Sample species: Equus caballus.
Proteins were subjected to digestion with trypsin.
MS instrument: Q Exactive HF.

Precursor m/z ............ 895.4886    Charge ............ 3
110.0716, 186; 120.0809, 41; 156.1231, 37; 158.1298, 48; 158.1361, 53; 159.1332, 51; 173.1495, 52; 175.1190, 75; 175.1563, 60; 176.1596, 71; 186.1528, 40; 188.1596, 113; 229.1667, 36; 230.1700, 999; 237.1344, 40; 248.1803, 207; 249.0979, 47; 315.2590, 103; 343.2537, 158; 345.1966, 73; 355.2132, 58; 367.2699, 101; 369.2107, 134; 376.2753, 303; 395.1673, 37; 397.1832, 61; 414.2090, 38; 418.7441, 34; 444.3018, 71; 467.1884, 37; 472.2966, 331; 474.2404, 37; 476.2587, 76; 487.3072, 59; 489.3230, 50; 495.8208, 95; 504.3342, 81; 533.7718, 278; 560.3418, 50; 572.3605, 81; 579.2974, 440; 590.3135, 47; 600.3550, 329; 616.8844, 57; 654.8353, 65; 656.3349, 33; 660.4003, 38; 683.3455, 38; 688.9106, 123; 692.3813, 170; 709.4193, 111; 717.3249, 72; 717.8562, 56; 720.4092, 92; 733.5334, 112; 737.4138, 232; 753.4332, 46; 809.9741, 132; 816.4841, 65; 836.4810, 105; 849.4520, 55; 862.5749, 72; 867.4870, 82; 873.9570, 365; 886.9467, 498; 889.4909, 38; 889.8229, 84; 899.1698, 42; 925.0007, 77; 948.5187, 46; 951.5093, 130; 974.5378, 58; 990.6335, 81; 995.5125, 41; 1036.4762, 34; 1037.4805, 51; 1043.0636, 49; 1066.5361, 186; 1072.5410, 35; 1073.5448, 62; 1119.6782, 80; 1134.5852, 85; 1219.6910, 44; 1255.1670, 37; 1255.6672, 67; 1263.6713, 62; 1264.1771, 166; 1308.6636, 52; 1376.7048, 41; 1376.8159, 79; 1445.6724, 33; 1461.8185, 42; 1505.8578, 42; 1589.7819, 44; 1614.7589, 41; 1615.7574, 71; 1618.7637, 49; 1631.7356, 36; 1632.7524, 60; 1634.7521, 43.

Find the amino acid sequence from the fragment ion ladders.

The precursor appears at m/z 895.4886 with charge 3+; its neutral mass is 2683.444 Da.

The y series is read from the C-terminus and starts from water plus a proton (19.018):
y1 376.2753: +357.2575 = K(+229.16)
y2 733.5334: +357.2581 = K(+229.16)
y3 862.5749: +129.0415 = E
y4 990.6335: +128.0586 = Q
y5 1119.6782: +129.0447 = E
y? 1376.8159: +257.1377 = a gap consistent with R + T
y? 1505.8578: +129.0419 = E
End of the y ladder to MH+: 1178.59 = a gap of unknown composition

Here is the b series, read from the N-terminus and starting from a proton (1.007):
b1 343.2537: +342.2464 = L/I with the terminal +229.16
b2 472.2966: +129.0429 = E
b3 600.3550: +128.0584 = Q
b4 737.4138: +137.0588 = H
b5 836.4810: +99.0672 = V
b6 951.5093: +115.0283 = D
b7 1066.5361: +115.0268 = D
b9 1308.6636: +242.1275 = a gap consistent with E + L/I

b 1066.5361 plus y 1505.8578 differs from the neutral mass plus two protons by 113.06 = L/I

Combined: [TMT6plex]-LEQHVDDLE[257.1377]EQEK[TMT6plex]K[TMT6plex]. These steps give only the mass of each gap. L is written for L/I.

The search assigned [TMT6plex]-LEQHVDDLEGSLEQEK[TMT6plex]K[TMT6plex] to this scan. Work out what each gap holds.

The gap of 257.1377 is GSL, calculated 257.138.
Total: 2683.464 Da calculated, 2683.444 Da from the precursor.

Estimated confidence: confident, 99%
Fragment assignments: 110.07 -> imm H, 230.17 -> cleaved tag, 237.13 -> internal-HV, 315.26 -> a1, 343.25 -> b1, 367.27 -> y2(2+), 369.21 -> b4(2+), 376.28 -> y1, 395.17 -> internal-EQH, 418.74 -> b5(2+), 444.30 -> a2, 467.19 -> internal-HVDD, 472.30 -> b2, 476.26 -> b6(2+), 487.31 -> y4-17(2+), 495.82 -> y4(2+), 533.77 -> b7(2+), 560.34 -> y5(2+), 572.36 -> a3, 590.31 -> b8(2+), 600.36 -> b3, 616.88 -> y6(2+), 654.84 -> b9(2+), 660.40 -> y7(2+), 683.35 -> b10(2+), 688.91 -> y8(2+), 709.42 -> a4, 717.86 -> b11-18(2+), 733.53 -> y2, 737.41 -> b4, 753.43 -> y9(2+), 809.97 -> y10(2+), 836.48 -> b5, 862.57 -> y3, 867.49 -> y11(2+), 889.49 -> precursor-18(3+), 889.82 -> precursor-17(3+), 925.00 -> y12(2+), 951.51 -> b6, 974.54 -> y13(2+), 990.63 -> y4, 1043.06 -> y14(2+), 1066.54 -> b7, 1119.68 -> y5, 1308.66 -> b9, 1376.82 -> y8, 1505.86 -> y9